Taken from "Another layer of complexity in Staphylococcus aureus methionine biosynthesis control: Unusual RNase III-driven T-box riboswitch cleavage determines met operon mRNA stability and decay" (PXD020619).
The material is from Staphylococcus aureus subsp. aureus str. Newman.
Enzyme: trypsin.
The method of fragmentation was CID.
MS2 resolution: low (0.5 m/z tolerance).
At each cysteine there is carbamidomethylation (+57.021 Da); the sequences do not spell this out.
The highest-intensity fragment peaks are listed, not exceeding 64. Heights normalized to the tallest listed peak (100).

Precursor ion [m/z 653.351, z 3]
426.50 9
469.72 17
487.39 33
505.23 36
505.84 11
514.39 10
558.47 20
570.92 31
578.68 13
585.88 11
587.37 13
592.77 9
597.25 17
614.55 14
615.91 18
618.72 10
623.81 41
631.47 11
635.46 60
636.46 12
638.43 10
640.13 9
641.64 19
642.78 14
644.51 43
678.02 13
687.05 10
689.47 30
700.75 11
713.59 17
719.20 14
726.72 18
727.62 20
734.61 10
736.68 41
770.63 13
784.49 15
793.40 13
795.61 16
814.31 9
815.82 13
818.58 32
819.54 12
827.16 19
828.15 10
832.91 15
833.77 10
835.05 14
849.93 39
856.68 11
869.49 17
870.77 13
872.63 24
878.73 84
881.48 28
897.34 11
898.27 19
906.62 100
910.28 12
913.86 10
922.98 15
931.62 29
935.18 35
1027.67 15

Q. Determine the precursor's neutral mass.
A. 1957.031 Da, which is the difference m/z − 1.00728 multiplied by 3.

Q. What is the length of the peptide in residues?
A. 20 amino acid residues.

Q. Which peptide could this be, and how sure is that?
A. AGNKGAEAAVSAIEMANLLK
Confidence: high

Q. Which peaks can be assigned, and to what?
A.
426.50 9 ?
469.72 17 ?
487.39 33 y4
505.23 36 ?
505.84 11 ?
514.39 10 b12 2+
558.47 20 y5
570.92 31 b13 2+
578.68 13 ?
585.88 11 ?
587.37 13 ?
592.77 9 ?
597.25 17 ?
614.55 14 ?
615.91 18 ?
618.72 10 ?
623.81 41 ?
631.47 11 ?
635.46 60 b14 2+
636.46 12 ?
638.43 10 ?
640.13 9 ?
641.64 19 ?
642.78 14 ?
644.51 43 ?
678.02 13 ?
687.05 10 ?
689.47 30 y6
700.75 11 ?
713.59 17 ?
719.20 14 ?
726.72 18 ?
727.62 20 ?
734.61 10 ?
736.68 41 b16 2+
770.63 13 ?
784.49 15 ?
793.40 13 b17 2+
795.61 16 ?
814.31 9 ?
815.82 13 ?
818.58 32 y7
819.54 12 y7 iso1
827.16 19 ?
828.15 10 ?
832.91 15 ?
833.77 10 ?
835.05 14 ?
849.93 39 b18 2+
856.68 11 ?
869.49 17 b10
870.77 13 ?
872.63 24 ?
878.73 84 ?
881.48 28 ?
897.34 11 ?
898.27 19 ?
906.62 100 b19 2+
910.28 12 ?
913.86 10 ?
922.98 15 ?
931.62 29 y8
935.18 35 ?
1027.67 15 b12

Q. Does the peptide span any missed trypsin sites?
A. The chain stayed uncut after K4, which makes 1.

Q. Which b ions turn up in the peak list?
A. b10, b12, b13, b14, b16, b17, b18 and b19.